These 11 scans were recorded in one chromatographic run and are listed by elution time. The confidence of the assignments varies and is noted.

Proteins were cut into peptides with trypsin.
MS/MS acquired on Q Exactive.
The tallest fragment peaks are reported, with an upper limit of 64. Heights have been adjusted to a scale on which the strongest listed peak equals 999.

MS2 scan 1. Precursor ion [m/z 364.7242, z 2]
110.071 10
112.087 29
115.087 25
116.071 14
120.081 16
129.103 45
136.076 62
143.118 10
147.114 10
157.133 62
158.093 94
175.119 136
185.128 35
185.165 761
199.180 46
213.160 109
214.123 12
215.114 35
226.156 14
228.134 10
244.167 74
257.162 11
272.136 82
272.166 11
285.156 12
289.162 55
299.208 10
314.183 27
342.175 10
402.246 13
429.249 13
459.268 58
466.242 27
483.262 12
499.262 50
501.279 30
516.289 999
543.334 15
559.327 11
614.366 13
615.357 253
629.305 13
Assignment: IVGGLGGR [high]
Labelled peaks: 175.119 is y_1 | 289.162 is y_3 | 402.246 is y_4 | 459.268 is y_5 | 516.289 is y_6 | 615.357 is y_7 | 213.160 is b_2 | 158.093 is y_1-NH3 | 215.114 is y_2-NH3 | 272.136 is y_3-NH3 | 499.262 is y_6-NH3 | 185.165 is a_2 | 228.134 is int. GGL | 285.156 is int. GGLG | 112.087 is imm R-NH3

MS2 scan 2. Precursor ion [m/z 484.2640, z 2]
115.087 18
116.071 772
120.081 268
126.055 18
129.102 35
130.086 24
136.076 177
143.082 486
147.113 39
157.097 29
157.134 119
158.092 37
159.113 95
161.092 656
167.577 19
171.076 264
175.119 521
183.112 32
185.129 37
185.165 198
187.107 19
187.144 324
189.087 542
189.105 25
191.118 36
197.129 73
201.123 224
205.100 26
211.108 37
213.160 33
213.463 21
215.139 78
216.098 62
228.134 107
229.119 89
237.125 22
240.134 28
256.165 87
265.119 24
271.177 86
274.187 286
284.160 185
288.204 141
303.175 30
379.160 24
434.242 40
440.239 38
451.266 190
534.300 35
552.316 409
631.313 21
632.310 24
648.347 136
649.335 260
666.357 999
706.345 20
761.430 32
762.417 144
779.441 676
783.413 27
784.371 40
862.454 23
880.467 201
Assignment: STLNTYLR [very high]
Labelled peaks: 175.119 is y_1 | 288.204 is y_2 | 451.266 is y_3 | 552.316 is y_4 | 666.357 is y_5 | 779.441 is y_6 | 189.087 is b_2 | 158.092 is y_1-NH3 | 271.177 is y_2-NH3 | 434.242 is y_3-NH3 | 534.300 is y_4-H2O | 648.347 is y_5-H2O | 649.335 is y_5-NH3 | 761.430 is y_6-H2O | 762.417 is y_6-NH3 | 171.076 is b_2-H2O | 284.160 is b_3-H2O | 161.092 is a_2 | 187.144 is int. TL-CO | 197.129 is int. TL-H2O | 215.139 is int. TL | 216.098 is int. NT | 228.134 is int. LN | 237.125 is int. TY-CO | 265.119 is int. TY | 379.160 is int. NTY | 136.076 is imm Y

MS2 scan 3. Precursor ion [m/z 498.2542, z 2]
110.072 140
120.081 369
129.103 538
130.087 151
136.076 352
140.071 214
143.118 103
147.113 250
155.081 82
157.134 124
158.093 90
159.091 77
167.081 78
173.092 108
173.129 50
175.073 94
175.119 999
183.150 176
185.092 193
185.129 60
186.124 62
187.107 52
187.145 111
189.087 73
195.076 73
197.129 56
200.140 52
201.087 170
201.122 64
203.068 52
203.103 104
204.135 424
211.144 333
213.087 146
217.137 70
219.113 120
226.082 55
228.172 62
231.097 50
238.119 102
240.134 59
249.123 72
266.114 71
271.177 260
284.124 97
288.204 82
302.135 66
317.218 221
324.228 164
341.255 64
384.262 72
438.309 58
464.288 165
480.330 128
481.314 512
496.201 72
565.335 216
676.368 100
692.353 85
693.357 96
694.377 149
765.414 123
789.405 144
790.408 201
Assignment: ETAETFLGK [very high]
Labelled peaks: 147.113 is y_1 | 204.135 is y_2 | 317.218 is y_3 | 464.288 is y_4 | 565.335 is y_5 | 694.377 is y_6 | 765.414 is y_7 | 231.097 is b_2 | 302.135 is b_3 | 129.103 is y_1-H2O | 130.087 is y_1-NH3 | 186.124 is y_2-H2O | 187.107 is y_2-NH3 | 676.368 is y_6-H2O | 213.087 is b_2-H2O | 284.124 is b_3-H2O | 203.103 is a_2 | 120.081 is imm F

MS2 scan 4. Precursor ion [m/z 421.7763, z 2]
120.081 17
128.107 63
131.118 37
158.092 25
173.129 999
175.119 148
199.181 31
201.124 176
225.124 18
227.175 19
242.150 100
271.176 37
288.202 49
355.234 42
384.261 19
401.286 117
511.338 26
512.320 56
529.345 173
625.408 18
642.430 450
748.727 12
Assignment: SILQLLR [high]
Labelled peaks: 175.119 is y_1 | 288.202 is y_2 | 401.286 is y_3 | 529.345 is y_4 | 642.430 is y_5 | 201.124 is b_2 | 158.092 is y_1-NH3 | 271.176 is y_2-NH3 | 384.261 is y_3-NH3 | 511.338 is y_4-H2O | 512.320 is y_4-NH3 | 625.408 is y_5-NH3 | 173.129 is a_2 | 199.181 is int. IL-CO | 227.175 is int. IL | 242.150 is int. LQ | 355.234 is int. ILQ

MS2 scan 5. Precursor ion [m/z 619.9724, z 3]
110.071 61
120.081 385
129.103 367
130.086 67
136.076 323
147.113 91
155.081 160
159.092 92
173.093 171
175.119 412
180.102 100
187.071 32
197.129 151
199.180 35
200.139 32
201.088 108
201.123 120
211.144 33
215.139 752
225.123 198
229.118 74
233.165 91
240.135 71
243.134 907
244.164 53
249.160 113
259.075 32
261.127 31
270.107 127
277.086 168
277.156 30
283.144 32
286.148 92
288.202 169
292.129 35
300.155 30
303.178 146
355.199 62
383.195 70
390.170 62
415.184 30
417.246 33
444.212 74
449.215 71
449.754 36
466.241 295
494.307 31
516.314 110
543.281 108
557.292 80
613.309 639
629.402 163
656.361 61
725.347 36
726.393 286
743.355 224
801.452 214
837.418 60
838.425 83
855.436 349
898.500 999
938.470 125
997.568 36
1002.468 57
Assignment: not identified

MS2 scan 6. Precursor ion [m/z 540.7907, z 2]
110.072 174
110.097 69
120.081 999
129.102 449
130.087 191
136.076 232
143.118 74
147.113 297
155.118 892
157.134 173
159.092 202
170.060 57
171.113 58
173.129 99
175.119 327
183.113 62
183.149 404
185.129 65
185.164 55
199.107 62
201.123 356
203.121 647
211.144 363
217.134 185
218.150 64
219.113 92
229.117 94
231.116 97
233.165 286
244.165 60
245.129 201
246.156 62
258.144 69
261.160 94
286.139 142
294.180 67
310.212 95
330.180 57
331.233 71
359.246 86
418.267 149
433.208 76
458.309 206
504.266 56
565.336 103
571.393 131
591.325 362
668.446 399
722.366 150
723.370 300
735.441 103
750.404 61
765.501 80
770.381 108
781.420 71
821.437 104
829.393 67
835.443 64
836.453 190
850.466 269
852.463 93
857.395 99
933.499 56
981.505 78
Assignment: VMDGLFSLAK [very high]
Labelled peaks: 147.113 is y_1 | 218.150 is y_2 | 331.233 is y_3 | 418.267 is y_4 | 565.336 is y_5 | 735.441 is y_7 | 850.466 is y_8 | 981.505 is y_9 | 231.116 is b_2 | 129.102 is y_1-H2O | 130.087 is y_1-NH3 | 201.123 is y_2-NH3 | 203.121 is a_2 | 286.139 is int. DGL | 433.208 is int. DGLF | 120.081 is imm F

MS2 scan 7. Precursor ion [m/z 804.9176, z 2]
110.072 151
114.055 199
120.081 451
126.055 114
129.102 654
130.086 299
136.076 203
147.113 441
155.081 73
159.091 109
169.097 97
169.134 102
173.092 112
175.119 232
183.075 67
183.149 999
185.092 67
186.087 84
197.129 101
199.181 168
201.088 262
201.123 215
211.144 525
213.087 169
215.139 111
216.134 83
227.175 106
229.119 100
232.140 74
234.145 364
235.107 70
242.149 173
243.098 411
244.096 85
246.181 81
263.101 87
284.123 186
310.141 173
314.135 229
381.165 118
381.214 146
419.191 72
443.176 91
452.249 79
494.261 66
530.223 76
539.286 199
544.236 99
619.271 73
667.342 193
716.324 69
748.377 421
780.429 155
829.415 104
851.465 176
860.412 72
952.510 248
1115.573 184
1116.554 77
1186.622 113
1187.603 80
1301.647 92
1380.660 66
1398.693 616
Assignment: LPPDAYSALQTAFSK [very high]
Labelled peaks: 147.113 is y_1 | 234.145 is y_2 | 381.214 is y_3 | 452.249 is y_4 | 952.510 is y_9 | 1115.573 is y_10 | 1301.647 is y_12 | 1398.693 is y_13 | 748.377 is y_14++ | 211.144 is b_2 | 494.261 is b_5 | 129.102 is y_1-H2O | 130.086 is y_1-NH3 | 216.134 is y_2-H2O | 183.149 is a_2 | 155.081 is int. TA-H2O | 173.092 is int. TA | 185.092 is int. PD-CO | 213.087 is int. PD | 235.107 is int. AY | 242.149 is int. LQ | 284.123 is int. PDA | 310.141 is int. PPD | 120.081 is imm F | 136.076 is imm Y

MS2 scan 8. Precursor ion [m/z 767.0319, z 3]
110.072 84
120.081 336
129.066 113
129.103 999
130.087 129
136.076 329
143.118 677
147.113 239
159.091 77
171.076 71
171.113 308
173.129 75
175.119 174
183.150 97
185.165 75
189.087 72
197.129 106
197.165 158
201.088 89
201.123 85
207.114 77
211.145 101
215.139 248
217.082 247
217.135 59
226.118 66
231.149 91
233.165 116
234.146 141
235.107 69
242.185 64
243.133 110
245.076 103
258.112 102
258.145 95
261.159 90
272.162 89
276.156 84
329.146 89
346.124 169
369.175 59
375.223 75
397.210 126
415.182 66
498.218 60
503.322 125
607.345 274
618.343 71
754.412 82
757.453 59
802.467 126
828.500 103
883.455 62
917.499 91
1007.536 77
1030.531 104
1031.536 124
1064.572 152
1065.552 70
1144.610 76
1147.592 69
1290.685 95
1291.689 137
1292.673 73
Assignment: unassigned

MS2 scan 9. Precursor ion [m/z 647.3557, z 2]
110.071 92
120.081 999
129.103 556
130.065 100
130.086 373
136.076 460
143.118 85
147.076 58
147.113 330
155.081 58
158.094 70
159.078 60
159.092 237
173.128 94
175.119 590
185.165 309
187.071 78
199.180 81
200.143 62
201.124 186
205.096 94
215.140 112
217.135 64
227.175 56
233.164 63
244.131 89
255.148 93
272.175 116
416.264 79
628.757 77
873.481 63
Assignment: none found

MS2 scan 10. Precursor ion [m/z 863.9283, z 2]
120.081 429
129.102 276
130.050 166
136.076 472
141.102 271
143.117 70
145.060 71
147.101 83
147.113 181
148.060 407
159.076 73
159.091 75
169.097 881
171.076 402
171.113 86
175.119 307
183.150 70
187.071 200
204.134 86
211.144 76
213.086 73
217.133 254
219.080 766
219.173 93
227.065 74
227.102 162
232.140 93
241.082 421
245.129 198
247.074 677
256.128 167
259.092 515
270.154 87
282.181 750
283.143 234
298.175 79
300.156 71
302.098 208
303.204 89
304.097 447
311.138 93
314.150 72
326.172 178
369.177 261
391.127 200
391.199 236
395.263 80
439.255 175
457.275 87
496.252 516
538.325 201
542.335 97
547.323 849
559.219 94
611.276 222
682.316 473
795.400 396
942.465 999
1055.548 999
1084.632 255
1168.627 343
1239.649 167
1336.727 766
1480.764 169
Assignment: unassigned

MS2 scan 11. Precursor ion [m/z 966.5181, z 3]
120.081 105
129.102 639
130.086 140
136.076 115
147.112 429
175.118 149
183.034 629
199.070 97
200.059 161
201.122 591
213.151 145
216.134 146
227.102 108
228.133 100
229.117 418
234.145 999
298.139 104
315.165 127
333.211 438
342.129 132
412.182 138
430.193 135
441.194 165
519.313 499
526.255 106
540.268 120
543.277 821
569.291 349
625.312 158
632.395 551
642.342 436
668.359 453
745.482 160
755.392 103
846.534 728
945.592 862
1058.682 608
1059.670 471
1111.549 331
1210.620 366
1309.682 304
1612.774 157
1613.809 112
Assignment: DLSNLVKPEDIITTEHM(+15.99)VTLLSVVSK [high]
Labelled peaks: 147.112 is y_1 | 234.145 is y_2 | 333.211 is y_3 | 519.313 is y_5 | 632.395 is y_6 | 745.482 is y_7 | 846.534 is y_8 | 945.592 is y_9 | 229.117 is b_2 | 430.193 is b_4 | 543.277 is b_5 | 642.342 is b_6 | 1111.549 is b_10 | 129.102 is y_1-H2O | 130.086 is y_1-NH3 | 216.134 is y_2-H2O | 298.139 is b_3-H2O | 412.182 is b_4-H2O | 526.255 is b_5-NH3 | 625.312 is b_6-NH3 | 201.122 is a_2 | 227.102 is int. PE | 228.133 is int. NL | 315.165 is int. LSN | 342.129 is int. PED